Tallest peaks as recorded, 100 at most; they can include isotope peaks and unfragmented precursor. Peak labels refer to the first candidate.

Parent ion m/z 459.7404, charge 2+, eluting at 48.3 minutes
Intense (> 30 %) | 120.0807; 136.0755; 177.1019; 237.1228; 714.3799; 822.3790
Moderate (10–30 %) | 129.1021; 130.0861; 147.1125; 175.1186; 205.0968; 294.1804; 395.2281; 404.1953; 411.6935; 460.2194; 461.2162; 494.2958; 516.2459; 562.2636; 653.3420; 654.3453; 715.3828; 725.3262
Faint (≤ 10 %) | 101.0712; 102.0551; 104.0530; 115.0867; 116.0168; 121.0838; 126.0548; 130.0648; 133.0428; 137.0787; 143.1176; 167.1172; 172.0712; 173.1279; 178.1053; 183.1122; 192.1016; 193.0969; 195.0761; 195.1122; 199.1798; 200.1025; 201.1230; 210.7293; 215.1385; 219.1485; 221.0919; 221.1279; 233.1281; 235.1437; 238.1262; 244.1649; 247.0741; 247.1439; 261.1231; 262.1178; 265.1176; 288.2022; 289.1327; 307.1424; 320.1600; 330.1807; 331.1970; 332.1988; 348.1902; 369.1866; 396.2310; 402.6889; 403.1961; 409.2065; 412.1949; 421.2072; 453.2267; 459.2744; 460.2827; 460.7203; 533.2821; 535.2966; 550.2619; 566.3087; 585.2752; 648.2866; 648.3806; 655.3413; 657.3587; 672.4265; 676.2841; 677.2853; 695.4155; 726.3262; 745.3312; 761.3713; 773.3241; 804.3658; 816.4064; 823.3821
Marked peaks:
147.1125,y1 +K
294.1804,y2 +F
395.2281,y3 +T
494.2958,y4 +V
657.3587,y5 +Y
714.3799,y6 +G
205.0968,b2 +GF
262.1178,b3 +G
129.1021,y1-H2O
130.0861,y1-NH3
177.1019,a2
173.1279,VT-CO internal
183.1122,VT-H2O internal
193.0969,GY-CO internal
201.1230,VT internal
221.0919,GY internal
320.1600,GYV internal
330.1807,VTF-H2O internal
348.1902,VTF internal
421.2072,GYVT internal
120.0807,immonium F
136.0755,immonium Y
121.0838,immonium F isotope
137.0787,immonium Y isotope
178.1053,a2 isotope
396.2310,y3 isotope
715.3828,y6 isotope
Peptide: GFGYVTFK [99%]
Calculated mass: 917.4647 Da; Share of listed intensity explained: 50%; Bond coverage: 6 of 7; Neutral mass: 917.466 Da; Order not fixed by the main ion series: G1-F2

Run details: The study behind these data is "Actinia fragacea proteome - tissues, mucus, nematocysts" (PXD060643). The biological material was derived from Actinia fragacea. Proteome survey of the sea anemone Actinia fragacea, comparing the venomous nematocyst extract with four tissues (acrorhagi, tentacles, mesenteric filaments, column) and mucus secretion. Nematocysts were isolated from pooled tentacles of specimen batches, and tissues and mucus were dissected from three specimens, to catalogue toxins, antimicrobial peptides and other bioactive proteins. Sample details: material: nematocysts; extract: SDT buffer protein extract, trypsin digest. The enzyme used for digestion was trypsin. Spectrometer: Q Exactive HF.